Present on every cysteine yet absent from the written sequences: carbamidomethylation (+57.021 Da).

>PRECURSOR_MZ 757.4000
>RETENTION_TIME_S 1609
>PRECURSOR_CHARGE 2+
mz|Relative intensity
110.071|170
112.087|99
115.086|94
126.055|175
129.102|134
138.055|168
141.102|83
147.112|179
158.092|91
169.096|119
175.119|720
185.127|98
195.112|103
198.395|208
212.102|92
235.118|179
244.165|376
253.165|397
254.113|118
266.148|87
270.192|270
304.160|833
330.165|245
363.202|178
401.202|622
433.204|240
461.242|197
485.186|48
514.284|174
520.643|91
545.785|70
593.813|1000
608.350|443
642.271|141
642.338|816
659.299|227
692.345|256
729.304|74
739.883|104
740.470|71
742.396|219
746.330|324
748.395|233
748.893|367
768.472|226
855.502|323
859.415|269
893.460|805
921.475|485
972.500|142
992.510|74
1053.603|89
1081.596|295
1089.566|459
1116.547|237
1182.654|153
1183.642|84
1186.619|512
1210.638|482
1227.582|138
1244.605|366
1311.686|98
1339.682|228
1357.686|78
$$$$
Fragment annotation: 175.119 (y1), 304.160 (y2), 433.204 (y3), 659.299 (y5), 746.330 (y6), 859.415 (y7), 972.500 (y8), 1116.547 (y10), 1244.605 (y11), 270.192 (b2), 768.472 (b7), 855.502 (b8), 1081.596 (b10), 1210.638 (b11), 1339.682 (b12), 158.092 (y1-NH3), 642.271 (y5-NH3), 729.304 (y6-NH3), 1227.582 (y11-NH3), 692.345 (y12-NH3²⁺), 253.165 (b2-NH3), 1053.603 (a10), 1311.686 (a12), 748.395 (prec-H2O²⁺), 748.893 (prec-NH3²⁺), 485.186 (int PEEE), 112.087 (R-NH3 immonium)
Sequence: LRQGSLLSPEEER
ID confidence: 0.99
Other contenders: n/a
Modifications: none | Formula: C63H108N20O23 | Mass error: -2.8 ppm | Explained intensity: 44% | Protein: Kinesin-like protein KIF7 (KIF7, Q2M1P5) | Protein positions: 1028-1040 | Organism: Homo sapiens | Observed mass: 1512.785 Da | Residues the ladder does not order: L1-R2, G4-S5, P9-E10

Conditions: Origin (species): Homo sapiens. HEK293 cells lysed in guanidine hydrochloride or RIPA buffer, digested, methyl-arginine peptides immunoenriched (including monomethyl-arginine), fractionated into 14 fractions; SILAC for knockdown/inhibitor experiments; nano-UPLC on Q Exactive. Protease for the digest: trypsin. The experiment used HCD for fragmentation.